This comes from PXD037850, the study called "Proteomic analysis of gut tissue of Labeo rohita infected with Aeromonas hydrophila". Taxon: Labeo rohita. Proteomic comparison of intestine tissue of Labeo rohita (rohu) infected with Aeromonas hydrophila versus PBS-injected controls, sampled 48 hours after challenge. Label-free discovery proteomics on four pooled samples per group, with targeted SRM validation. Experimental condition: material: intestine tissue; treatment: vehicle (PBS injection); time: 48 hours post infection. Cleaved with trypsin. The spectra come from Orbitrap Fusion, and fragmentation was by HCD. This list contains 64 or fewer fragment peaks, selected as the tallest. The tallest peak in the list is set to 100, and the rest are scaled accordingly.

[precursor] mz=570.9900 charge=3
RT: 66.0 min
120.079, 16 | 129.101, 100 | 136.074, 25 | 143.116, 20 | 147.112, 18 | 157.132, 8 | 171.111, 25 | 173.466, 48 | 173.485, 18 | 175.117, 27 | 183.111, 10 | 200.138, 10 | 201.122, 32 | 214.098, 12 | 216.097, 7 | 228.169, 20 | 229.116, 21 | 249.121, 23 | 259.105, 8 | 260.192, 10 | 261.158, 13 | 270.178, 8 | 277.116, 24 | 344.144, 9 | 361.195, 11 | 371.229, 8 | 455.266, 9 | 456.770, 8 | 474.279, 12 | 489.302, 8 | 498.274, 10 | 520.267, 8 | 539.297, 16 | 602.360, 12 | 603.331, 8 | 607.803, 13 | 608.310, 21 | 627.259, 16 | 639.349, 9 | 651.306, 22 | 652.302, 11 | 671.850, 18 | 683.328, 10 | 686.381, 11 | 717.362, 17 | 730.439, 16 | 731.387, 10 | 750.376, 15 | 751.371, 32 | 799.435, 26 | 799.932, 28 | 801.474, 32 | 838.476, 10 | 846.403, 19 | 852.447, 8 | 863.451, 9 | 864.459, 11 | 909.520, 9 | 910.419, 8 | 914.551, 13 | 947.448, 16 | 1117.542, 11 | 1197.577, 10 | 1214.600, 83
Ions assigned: 175.117 y1, 361.195 y2, 474.279 y3, 717.362 y5, 846.403 y6, 947.448 y7, 1117.542 y9, 1214.600 y10, 607.803 y10++, 671.850 y11++, 799.435 y14++, 171.111 b2, 270.178 b3, 1197.577 y10-NH3, 143.116 a2, 799.932 y14++ M+1
Assignment: LGVVKPGLTEDQLWR (firm, 99%)
Modified residues: none
Elemental formula: C78H127N21O22
Theoretical neutral mass: 1709.9465 Da
Backbone bonds with an ion: 12 of 14
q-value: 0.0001
From protein: Sideroflexin-1 (H4Q32_009037, A0ABQ8M446)
Precursor neutral mass: 1709.948 Da